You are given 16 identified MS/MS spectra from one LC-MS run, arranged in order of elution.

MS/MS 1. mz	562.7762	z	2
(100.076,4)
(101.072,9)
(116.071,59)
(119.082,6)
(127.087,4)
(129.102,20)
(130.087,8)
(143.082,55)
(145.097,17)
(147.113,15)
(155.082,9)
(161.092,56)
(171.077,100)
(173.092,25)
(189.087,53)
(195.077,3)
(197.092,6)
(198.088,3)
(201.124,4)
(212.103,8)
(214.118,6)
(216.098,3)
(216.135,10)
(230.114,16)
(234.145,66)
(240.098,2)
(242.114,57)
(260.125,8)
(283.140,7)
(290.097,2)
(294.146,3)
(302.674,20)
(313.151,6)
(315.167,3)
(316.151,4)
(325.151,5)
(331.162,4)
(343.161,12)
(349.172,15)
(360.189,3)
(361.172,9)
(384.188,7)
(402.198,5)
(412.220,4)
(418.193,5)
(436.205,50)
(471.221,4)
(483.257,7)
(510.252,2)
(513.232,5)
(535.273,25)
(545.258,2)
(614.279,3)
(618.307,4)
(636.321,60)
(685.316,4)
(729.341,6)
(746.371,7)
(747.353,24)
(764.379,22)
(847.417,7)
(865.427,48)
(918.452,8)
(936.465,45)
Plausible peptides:
1) STATQTVSDSK - 99%
Theoretical neutral mass: 1123.5357 Da
Matched intensity: 78%
Neutral mass: 1123.538 Da
Interpreted peaks:
ion	m/z
b2-H2O	171.077
y2	234.145
y6	636.321
b3-H2O	242.114
a2	161.092
b2	189.087
y4	436.205
y8	865.427
y9	936.465
y5	535.273
int TA	173.092
y7-NH3	747.353
y7	764.379
y1-H2O	129.102
int TA-CO	145.097
int TQ	230.114
y1	147.113
y3	349.172
b4-H2O	343.161
y2-H2O	216.135
int TA-H2O	155.082
immonium Q	101.072
b4	361.172
y9-H2O	918.452
y1-NH3	130.087
int TQ-H2O	212.103
b3	260.125
y7-H2O	746.371
y8-H2O	847.417
int TATQ	402.198
y4-H2O	418.193
int TV	201.124
y3-H2O	331.162
y6-H2O	618.307
b5-H2O	471.221
int SDS	290.097
y10-H2O^2+	510.252

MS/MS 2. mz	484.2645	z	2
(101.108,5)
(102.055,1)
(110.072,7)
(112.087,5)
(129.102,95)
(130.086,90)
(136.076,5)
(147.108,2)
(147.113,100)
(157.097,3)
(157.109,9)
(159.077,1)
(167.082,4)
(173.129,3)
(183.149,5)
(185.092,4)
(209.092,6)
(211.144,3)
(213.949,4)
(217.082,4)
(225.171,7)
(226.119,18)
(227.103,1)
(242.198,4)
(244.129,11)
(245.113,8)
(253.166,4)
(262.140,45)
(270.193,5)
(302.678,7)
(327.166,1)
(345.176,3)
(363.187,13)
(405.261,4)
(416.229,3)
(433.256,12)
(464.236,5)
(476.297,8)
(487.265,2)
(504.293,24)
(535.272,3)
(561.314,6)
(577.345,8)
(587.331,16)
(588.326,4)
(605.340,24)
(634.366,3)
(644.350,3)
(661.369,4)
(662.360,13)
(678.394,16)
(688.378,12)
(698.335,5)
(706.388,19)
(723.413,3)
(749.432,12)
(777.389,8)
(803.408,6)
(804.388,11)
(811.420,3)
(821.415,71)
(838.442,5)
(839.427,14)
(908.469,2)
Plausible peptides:
1) RIYATTDK - 99%
Theoretical neutral mass: 966.5134 Da
Matched intensity: 80%
Neutral mass: 966.514 Da
Interpreted peaks:
ion	m/z
y1	147.113
y1-H2O	129.102
y1-NH3	130.086
b7	821.415
y2	262.140
b4	504.293
b5	605.340
b6	706.388
a6	678.394
b5-H2O	587.331
y3	363.187
b3	433.256
b6-H2O	688.378
y2-H2O	244.129
b7-NH3	804.388
y2-NH3	245.113
a5	577.345
a4	476.297
b7-H2O	803.408
immonium R-NH3	112.087
y6	698.335
immonium K	101.108
y4	464.236
b2	270.193
immonium Y	136.076
int TD	217.082
a3	405.261
a2	242.198
b2-NH3	253.166
y7	811.420
y3-H2O	345.176
y5	535.272
b3-NH3	416.229
b4-NH3	487.265

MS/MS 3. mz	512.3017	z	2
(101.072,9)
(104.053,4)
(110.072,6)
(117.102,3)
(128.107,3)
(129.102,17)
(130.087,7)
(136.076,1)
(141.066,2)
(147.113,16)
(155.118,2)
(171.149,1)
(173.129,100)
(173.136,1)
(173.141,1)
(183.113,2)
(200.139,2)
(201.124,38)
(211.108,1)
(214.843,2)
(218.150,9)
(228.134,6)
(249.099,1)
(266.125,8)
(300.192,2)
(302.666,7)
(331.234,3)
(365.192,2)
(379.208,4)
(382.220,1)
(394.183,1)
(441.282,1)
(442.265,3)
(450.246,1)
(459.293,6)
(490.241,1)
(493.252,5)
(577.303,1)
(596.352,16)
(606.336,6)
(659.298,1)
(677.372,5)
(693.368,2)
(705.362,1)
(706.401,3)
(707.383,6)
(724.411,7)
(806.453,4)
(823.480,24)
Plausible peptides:
1) TVVQHQLAK - 99%
Theoretical neutral mass: 1022.5873 Da
Matched intensity: 86%
Neutral mass: 1022.589 Da
Interpreted peaks:
ion	m/z
a2	173.129
b2	201.124
y7	823.480
y1-H2O	129.102
y5	596.352
y1	147.113
immonium Q	101.072
y2	218.150
int QH	266.125
y1-NH3	130.087
y6	724.411
y4	459.293
y6-NH3	707.383
int VQ	228.134
immonium H	110.072
int VQHQ	493.252
int HQL	379.208
b7	806.453
y3	331.234
y4-NH3	442.265
b2-H2O	183.113
b6	693.368
b3	300.192
int VQH	365.192
y2-H2O	200.139
y4-H2O	441.282
int HQLA	450.246
int QHQ	394.183

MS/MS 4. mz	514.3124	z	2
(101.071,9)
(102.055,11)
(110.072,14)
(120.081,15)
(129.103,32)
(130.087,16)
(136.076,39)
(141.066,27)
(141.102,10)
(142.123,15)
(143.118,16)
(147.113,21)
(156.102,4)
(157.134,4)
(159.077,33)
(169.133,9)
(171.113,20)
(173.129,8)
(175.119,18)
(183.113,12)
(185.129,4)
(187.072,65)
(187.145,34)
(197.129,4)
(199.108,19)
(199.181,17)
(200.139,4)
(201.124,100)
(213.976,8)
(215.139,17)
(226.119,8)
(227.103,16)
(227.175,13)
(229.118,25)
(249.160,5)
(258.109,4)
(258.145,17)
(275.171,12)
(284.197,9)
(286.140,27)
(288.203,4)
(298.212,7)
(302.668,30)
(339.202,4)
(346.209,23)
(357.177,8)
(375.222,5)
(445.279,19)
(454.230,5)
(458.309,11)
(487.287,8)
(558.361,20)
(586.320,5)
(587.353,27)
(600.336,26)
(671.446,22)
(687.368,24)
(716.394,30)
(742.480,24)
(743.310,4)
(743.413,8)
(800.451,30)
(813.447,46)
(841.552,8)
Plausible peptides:
1) GEVALIVAQK - 99%
Theoretical neutral mass: 1026.6073 Da
Matched intensity: 34%
Neutral mass: 1026.610 Da
Interpreted peaks:
ion	m/z
b2	187.072
a2	159.077
y1-H2O	129.103
b3	286.140
y7	742.480
y3	346.209
y6	671.446
y1	147.113
y5	558.361
y4	445.279
a3	258.145
y1-NH3	130.087
y2	275.171
immonium E	102.055
immonium Q	101.071
int VAL	284.197
y8	841.552
b4	357.177
int ALI	298.212

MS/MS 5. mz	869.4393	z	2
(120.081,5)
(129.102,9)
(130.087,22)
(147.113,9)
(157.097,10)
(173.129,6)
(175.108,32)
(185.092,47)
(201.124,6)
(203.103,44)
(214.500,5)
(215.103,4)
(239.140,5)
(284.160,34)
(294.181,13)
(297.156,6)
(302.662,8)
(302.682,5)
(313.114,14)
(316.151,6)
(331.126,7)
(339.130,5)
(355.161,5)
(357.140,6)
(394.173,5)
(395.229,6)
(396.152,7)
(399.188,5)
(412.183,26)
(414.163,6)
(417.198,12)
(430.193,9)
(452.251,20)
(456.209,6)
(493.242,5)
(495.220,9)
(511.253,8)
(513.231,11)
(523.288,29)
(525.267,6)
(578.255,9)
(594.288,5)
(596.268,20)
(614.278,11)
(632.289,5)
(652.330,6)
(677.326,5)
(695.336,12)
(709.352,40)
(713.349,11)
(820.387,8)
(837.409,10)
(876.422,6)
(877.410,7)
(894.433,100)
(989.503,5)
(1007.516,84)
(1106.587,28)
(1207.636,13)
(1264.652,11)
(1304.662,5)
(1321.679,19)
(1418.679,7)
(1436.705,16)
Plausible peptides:
1) TTVDGGTVLGQGEAGTFK - 99%
Theoretical neutral mass: 1736.8581 Da
Matched intensity: 78%
Neutral mass: 1736.864 Da
Interpreted peaks:
ion	m/z
y9	894.433
y10	1007.516
b2-H2O	185.092
b2	203.103
y7	709.352
b3-H2O	284.160
a2	175.108
y5	523.288
y11	1106.587
y1-NH3	130.087
y4	452.251
y14	1321.679
y15	1436.705
y12	1207.636
y2	294.181
b4	417.198
b6-H2O	513.231
b7-H2O	614.278
y13	1264.652
b8-H2O	713.349
y8	837.409
y1-H2O	129.102
y1	147.113
y8-NH3	820.387
int DGGT	331.126
y15-H2O	1418.679
y9-NH3	877.410
int TVD	316.151
y3	395.229
y6	652.330
y9-H2O	876.422
int TV-CO	173.129
b5-H2O	456.209
int TV	201.124
b4-H2O	399.188
y10-H2O	989.503
b7	632.289
immonium F	120.081
int VD	215.103

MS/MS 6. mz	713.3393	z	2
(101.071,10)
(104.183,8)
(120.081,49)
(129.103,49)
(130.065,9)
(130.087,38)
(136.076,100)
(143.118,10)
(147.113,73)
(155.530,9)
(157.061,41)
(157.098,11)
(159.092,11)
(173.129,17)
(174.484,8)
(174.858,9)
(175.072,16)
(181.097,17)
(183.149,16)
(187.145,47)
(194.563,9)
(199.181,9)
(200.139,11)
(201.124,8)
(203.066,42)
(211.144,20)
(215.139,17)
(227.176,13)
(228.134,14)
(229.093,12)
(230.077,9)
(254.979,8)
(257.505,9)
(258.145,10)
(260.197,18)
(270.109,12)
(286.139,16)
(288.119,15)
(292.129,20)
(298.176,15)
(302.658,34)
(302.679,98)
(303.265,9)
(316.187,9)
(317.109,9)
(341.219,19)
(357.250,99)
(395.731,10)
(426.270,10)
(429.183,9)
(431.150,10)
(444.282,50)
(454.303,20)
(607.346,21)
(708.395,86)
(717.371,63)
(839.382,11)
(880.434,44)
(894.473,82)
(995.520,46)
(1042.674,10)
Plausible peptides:
1) SDNNTWTYSPIK - 99%
Theoretical neutral mass: 1424.6572 Da
Matched intensity: 53%
Neutral mass: 1424.664 Da
Interpreted peaks:
ion	m/z
immonium Y	136.076
y3	357.250
y6	708.395
y7	894.473
y1	147.113
y4	444.282
y1-H2O	129.103
y8	995.520
b2	203.066
y1-NH3	130.087
y5	607.346
int PI	211.144
y2	260.197
a2	175.072
int PI-CO	183.149
int SPI	298.176
int NN	229.093
immonium W	159.092
b4	431.150
y4-H2O	426.270
int DN	230.077
b3	317.109

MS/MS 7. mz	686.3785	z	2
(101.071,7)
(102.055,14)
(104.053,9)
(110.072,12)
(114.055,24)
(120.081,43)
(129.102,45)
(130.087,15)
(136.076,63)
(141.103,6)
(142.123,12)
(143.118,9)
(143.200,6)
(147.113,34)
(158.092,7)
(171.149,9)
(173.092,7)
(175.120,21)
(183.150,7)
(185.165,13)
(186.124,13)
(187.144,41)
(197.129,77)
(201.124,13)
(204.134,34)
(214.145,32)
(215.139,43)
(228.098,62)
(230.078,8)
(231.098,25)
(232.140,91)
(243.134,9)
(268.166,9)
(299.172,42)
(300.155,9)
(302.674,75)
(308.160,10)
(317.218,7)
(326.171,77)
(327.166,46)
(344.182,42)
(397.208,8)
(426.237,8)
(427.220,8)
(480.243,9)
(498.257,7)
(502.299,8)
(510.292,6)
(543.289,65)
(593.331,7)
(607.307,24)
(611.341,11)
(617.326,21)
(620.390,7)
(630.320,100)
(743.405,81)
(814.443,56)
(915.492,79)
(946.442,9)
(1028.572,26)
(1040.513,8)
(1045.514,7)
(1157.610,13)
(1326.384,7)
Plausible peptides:
1) LTELTAISPVDGR - 99%
Theoretical neutral mass: 1370.7405 Da
Matched intensity: 53%
Neutral mass: 1370.742 Da
Interpreted peaks:
ion	m/z
y6	630.320
y2	232.140
y7	743.405
y9	915.492
b3-H2O	326.171
b2-H2O	197.129
y5	543.289
y8	814.443
b2	215.139
b3	344.182
a2	187.144
y10	1028.572
int TE	231.098
y1	175.120
immonium E	102.055
y11	1157.610
int IS	201.124
b6-H2O	611.341
int EL	243.134
int TA	173.092
y1-NH3	158.092

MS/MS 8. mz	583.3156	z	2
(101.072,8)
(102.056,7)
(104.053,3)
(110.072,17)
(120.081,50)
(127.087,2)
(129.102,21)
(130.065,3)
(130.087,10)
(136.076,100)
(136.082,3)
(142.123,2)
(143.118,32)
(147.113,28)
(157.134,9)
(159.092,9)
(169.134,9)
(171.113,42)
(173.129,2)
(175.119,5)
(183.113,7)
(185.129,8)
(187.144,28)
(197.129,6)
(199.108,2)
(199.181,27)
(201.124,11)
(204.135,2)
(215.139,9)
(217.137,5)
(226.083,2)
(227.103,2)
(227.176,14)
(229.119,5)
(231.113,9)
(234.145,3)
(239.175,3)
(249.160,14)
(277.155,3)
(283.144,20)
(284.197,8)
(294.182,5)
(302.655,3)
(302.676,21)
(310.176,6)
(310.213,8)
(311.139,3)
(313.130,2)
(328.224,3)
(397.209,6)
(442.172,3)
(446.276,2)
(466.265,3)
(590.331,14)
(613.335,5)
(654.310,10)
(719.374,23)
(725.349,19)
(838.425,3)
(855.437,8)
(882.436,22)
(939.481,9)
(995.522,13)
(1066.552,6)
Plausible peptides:
1) VALYEGSWLK - 99%
Theoretical neutral mass: 1164.6179 Da
Matched intensity: 50%
Neutral mass: 1164.617 Da
Interpreted peaks:
ion	m/z
immonium Y	136.076
b2	171.113
a2	143.118
y1	147.113
y6	719.374
y7	882.436
y1-H2O	129.102
y5	590.331
int LY-CO	249.160
y8	995.522
y1-NH3	130.087
int AL-CO	157.134
immonium W	159.092
b3	284.197
int AL	185.129
immonium E	102.056
y9	1066.552
int LY	277.155
y3	446.276

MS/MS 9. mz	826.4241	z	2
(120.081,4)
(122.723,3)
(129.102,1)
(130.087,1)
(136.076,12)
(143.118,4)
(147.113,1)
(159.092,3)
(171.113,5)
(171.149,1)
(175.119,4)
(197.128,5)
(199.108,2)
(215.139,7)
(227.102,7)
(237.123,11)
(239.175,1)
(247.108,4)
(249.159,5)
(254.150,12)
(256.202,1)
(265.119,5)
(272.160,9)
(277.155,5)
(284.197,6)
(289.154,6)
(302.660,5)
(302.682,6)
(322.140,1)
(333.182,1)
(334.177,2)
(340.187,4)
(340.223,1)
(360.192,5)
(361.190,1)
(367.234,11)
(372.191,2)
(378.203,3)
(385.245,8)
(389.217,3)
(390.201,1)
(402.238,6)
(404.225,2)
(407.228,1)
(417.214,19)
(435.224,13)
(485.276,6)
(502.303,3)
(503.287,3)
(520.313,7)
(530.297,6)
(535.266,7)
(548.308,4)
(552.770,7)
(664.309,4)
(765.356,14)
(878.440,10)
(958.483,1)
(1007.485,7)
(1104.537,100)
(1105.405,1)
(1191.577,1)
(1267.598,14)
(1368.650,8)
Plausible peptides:
1) LGITYPEITEMQTR - 99%
Theoretical neutral mass: 1650.8287 Da
Matched intensity: 77%
Neutral mass: 1650.834 Da
Interpreted peaks:
ion	m/z
y9	1104.537
y10	1267.598
y6	765.356
int GITY	435.224
int GIT-H2O	254.150
immonium Y	136.076
b4-H2O	367.234
int TY-CO	237.123
y7	878.440
int GIT	272.160
y11	1368.650
b4	385.245
y8	1007.485
int PE	227.102
int IT	215.139
y4	535.266
y9^2+	552.770
a5	520.313
b5-H2O	530.297
b3	284.197
int ITY-H2O	360.192
int IT-H2O	197.128
b2	171.113
int TY	265.119
int TY-H2O	247.108
y5	664.309
y1	175.119
int PEI	340.187
a2	143.118
b5	548.308
int ITY	378.203
int PE-CO	199.108
y3	404.225
a3	256.202

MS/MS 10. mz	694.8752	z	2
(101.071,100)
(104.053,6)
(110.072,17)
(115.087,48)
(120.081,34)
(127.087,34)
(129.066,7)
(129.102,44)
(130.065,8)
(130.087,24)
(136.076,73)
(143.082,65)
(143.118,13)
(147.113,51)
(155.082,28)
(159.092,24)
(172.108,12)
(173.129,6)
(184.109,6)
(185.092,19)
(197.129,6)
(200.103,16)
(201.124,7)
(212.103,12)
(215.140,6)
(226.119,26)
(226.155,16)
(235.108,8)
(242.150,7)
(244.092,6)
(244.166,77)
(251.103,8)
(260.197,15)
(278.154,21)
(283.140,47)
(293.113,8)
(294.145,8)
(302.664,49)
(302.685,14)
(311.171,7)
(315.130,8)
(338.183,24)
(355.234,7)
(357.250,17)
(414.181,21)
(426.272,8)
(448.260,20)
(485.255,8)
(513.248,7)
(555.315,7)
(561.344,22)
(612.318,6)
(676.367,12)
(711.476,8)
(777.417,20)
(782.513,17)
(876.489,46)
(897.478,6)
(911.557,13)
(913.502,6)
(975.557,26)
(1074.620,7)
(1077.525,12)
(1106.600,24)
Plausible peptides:
1) GPQMVVTDLGIMK - 90%
Theoretical neutral mass: 1387.7203 Da
Matched intensity: 43%
Neutral mass: 1387.736 Da
Interpreted peaks:
ion	m/z
immonium Q	101.071
y1	147.113
b3	283.140
y8	876.489
y1-H2O	129.102
a2	127.087
b2	155.082
y9	975.557
y10	1106.600
y1-NH3	130.087
y5	561.344
y2	278.154
b4	414.181
y4	448.260
y7	777.417
y6	676.367
a5	485.255
b5	513.248
immonium M	104.053
b6	612.318

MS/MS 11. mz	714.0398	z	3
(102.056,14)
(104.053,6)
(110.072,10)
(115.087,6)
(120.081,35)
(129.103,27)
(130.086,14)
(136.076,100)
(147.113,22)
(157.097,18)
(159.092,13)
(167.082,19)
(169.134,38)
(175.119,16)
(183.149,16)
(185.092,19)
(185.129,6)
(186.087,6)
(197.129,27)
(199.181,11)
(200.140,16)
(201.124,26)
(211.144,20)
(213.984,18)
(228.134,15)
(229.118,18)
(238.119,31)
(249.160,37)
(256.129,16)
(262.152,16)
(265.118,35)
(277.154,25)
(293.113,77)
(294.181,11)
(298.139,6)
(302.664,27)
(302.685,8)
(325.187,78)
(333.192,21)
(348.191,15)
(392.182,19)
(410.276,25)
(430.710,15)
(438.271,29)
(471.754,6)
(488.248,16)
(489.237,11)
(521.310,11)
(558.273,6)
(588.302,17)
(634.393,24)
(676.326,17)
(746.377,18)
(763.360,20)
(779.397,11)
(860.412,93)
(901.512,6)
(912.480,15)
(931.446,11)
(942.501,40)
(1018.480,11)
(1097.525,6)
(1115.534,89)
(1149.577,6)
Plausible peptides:
1) YEVPVPLNIPSAPSSTPESR - 99%
Theoretical neutral mass: 2139.0848 Da
Matched intensity: 71%
Neutral mass: 2139.098 Da
Interpreted peaks:
ion	m/z
immonium Y	136.076
y8	860.412
y11	1115.534
int PLN	325.187
b2	293.113
int VP-CO	169.134
a2	265.118
int PSA-H2O	238.119
int PLNI	438.271
int VP	197.129
int EV-CO	201.124
int PVPLNI	634.393
int PL	211.144
y7	763.360
int PS	185.092
int PS-H2O	167.082
b3	392.182
int PS-CO	157.097
int EV	229.118
b5	588.302
y6	676.326
int PL-CO	183.149
y1	175.119
y2	262.152
y4	488.248
int PSA	256.129
int LN-CO	200.140
int LN	228.134
y8^2+	430.710
b8	912.480
immonium E	102.056
int PVPLN	521.310
int PVP	294.181
y10	1018.480
y9	931.446
b4	489.237
y11^2+	558.273
y11-H2O	1097.525

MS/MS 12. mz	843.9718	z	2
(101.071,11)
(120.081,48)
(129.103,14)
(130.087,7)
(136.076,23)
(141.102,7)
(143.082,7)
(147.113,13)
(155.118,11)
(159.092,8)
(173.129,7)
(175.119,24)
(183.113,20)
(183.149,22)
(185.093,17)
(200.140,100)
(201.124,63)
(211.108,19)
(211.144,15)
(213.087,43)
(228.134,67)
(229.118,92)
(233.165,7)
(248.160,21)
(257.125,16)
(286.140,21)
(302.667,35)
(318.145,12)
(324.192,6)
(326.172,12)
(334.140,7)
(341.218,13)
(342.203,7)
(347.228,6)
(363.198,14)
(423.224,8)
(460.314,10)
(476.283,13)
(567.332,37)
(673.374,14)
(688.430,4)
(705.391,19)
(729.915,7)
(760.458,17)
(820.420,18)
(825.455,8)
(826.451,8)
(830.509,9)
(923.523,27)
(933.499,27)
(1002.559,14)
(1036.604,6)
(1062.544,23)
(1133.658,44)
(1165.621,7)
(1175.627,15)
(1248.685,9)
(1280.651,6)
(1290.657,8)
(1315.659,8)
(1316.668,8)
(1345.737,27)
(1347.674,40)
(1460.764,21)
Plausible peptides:
1) EVLPDPLYNSVLVTK - 99%
Theoretical neutral mass: 1685.9240 Da
Matched intensity: 38%
Neutral mass: 1685.929 Da
Interpreted peaks:
ion	m/z
b2	229.118
a2	201.124
y10	1133.658
y10^2+	567.332
y8	923.523
y12	1345.737
immonium Y	136.076
y2	248.160
b2-H2O	211.108
y7	760.458
y12^2+	673.374
y1-H2O	129.103
y1	147.113
int LPD	326.172
y4	460.314
y11	1248.685
int LPDP	423.224
b3	342.203
y1-NH3	130.087
y13^2+	729.915
b3-H2O	324.192
y9	1036.604
y3	347.228

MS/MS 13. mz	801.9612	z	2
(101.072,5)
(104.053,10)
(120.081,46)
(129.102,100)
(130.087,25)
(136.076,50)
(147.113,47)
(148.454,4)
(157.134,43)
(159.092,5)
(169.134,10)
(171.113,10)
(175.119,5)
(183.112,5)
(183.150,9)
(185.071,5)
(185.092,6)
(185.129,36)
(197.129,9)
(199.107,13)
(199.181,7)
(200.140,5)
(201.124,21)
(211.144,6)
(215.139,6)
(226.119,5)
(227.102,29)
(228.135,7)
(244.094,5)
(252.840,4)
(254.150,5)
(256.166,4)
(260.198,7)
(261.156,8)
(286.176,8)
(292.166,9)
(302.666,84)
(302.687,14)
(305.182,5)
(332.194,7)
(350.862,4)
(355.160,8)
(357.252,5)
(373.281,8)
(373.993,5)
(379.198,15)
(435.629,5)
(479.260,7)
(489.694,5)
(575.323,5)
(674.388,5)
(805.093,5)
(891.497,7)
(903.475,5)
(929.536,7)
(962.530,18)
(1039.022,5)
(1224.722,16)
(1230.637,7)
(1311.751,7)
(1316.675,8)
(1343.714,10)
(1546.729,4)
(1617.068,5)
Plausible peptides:
1) KYSPVVQELADLIK - 99%
Theoretical neutral mass: 1601.9029 Da
Matched intensity: 37%
Neutral mass: 1601.908 Da
Interpreted peaks:
ion	m/z
y1-H2O	129.102
immonium Y	136.076
y1	147.113
y1-NH3	130.087
y11	1224.722
b3	379.198
b12	1343.714
b2	292.166
y3	373.281
b11	1230.637
y8	929.536
y12	1311.751
y2	260.198
b6	674.388
immonium Q	101.072
b5	575.323

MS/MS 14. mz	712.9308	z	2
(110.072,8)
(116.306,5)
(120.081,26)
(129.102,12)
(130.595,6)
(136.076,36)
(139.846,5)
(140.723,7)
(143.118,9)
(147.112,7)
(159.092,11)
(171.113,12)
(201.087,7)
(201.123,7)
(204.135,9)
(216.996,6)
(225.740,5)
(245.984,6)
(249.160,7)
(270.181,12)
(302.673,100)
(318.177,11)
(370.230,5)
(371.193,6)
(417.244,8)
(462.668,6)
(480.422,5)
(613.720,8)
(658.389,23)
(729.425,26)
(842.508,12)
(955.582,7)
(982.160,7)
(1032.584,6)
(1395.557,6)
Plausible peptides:
1) IGVAELIAAGLVNGK - 99%
Theoretical neutral mass: 1423.8399 Da
Matched intensity: 34%
Neutral mass: 1423.847 Da
Interpreted peaks:
ion	m/z
y8	729.425
y7	658.389
b2	171.113
b3	270.181
y1-H2O	129.102
y9	842.508
y3	318.177
y2	204.135
a2	143.118
y4	417.244
y1	147.112
y10	955.582

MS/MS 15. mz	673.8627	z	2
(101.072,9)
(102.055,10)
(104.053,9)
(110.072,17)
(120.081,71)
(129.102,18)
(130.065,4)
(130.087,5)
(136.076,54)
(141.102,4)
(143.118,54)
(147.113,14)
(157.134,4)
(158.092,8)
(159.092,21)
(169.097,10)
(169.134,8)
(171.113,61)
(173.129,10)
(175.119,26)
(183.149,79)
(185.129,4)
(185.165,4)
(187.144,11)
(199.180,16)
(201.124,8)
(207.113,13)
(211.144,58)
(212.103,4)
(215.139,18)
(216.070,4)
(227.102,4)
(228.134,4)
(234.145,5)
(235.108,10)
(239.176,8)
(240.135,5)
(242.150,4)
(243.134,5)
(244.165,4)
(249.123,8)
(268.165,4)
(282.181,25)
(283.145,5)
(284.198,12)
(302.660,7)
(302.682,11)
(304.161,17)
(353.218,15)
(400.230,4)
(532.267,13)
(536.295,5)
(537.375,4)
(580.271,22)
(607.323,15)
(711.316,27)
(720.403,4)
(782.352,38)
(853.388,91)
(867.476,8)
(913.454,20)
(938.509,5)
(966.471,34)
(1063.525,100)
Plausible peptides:
1) GILPLAAMFEER - 99%
Theoretical neutral mass: 1345.7064 Da
Matched intensity: 66%
Neutral mass: 1345.711 Da
Interpreted peaks:
ion	m/z
y9	1063.525
y7	853.388
int LP-CO	183.149
immonium F	120.081
b2	171.113
int LP	211.144
a2	143.118
y6	782.352
y8	966.471
y5	711.316
y1	175.119
int PLA	282.181
y4	580.271
y2	304.161
int PLAA	353.218
y9^2+	532.267
b3	284.198
immonium E	102.055
immonium M	104.053
y1-NH3	158.092
int LA	185.129
int LA-CO	157.134

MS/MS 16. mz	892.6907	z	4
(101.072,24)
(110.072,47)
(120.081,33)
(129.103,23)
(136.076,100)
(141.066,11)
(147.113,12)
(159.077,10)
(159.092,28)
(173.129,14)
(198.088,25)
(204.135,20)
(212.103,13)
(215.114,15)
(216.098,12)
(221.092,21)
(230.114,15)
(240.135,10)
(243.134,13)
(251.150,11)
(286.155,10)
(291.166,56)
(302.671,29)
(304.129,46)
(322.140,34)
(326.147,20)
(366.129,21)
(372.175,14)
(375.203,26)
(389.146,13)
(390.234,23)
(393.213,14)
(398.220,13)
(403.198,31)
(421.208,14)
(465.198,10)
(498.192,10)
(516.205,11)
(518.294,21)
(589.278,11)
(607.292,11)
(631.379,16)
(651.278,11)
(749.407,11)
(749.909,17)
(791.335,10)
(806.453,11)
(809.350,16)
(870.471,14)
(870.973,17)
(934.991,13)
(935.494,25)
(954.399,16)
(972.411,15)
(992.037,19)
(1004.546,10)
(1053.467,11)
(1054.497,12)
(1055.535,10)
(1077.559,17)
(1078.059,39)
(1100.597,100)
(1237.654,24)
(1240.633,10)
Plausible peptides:
1) YGTVWSDYVGGTQGDLEEIFLHPGESVIQVSGK - 99%
Theoretical neutral mass: 3566.7205 Da
Matched intensity: 84%
Neutral mass: 3566.734 Da
Interpreted peaks:
ion	m/z
y11	1100.597
immonium Y	136.076
y3	291.166
immonium H	110.072
b3-H2O	304.129
y20^2+ M+1	1078.059
b3	322.140
immonium F	120.081
b4-H2O	403.198
immonium W	159.092
y17^2+ M+1	935.494
int GGT-H2O	198.088
immonium Q	101.072
y12	1237.654
y4	390.234
y1-H2O	129.103
b2	221.092
int SDY	366.129
y5	518.294
y2	204.135
y16^2+ M+1	870.973
y20^2+	1077.559
y14^2+ M+1	749.909
b8-H2O	954.399
b7	809.350
y6	631.379
int TQ	230.114
b8	972.411
y16^2+	870.471
int LEE	372.175
a4	393.213
b4	421.208
int LE	243.134
int FLH	398.220
int TQ-H2O	212.103
y17^2+	934.991
int WSD	389.146
y1	147.113
int GGT	216.098
b5	607.292
y14^2+	749.407
b9-H2O	1053.467
b5-H2O	589.278
int GT-H2O	141.066
int LH	251.150
int SDYV	465.198
int GT	159.077
b7-H2O	791.335
int VW	286.155

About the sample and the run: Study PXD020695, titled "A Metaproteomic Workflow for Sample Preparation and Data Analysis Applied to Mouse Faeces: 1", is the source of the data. Methodological study of metaproteomics on mouse faeces, assessing sample preparation (with or without low speed centrifugation to remove debris) and data analysis strategies such as metagenome-derived versus single-organism databases and one- versus two-step searches. Metaproteome results are compared with metagenome taxonomy and function. Sample details: organism: mouse gut metagenome; material: faeces. Digestion was done with trypsin. The instrument was Q Exactive HF, and the fragmentation method was HCD.